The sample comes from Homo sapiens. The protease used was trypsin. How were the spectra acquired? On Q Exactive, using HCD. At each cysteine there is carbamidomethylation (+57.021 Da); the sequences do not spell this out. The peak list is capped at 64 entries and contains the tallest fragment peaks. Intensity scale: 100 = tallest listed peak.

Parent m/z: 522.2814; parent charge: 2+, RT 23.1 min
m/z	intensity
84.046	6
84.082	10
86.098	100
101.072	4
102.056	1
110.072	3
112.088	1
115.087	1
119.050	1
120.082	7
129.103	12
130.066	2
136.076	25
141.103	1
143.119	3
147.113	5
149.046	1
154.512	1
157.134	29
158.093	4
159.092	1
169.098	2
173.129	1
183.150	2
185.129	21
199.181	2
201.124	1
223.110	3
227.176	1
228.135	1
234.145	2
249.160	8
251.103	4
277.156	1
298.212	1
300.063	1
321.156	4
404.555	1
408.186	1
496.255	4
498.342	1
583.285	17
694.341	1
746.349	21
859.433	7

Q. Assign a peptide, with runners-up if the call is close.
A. ALIDM(ox)HLSK
Confidence: strong

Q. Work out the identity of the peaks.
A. imm K-NH3 (84.082), imm L/I (86.098), imm H (110.072), y1-H2O (129.103), y1 (147.113), a2 (157.134), int(LS-CO) (173.129), b2 (185.129), int(LI-CO) (199.181), int(LS) (201.124), int(LI) (227.176), y2 (234.145), b3 (298.212), y6 (746.349), y7 (859.433)

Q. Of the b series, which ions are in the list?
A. b2 and b3.

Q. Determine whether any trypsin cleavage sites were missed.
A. It has none.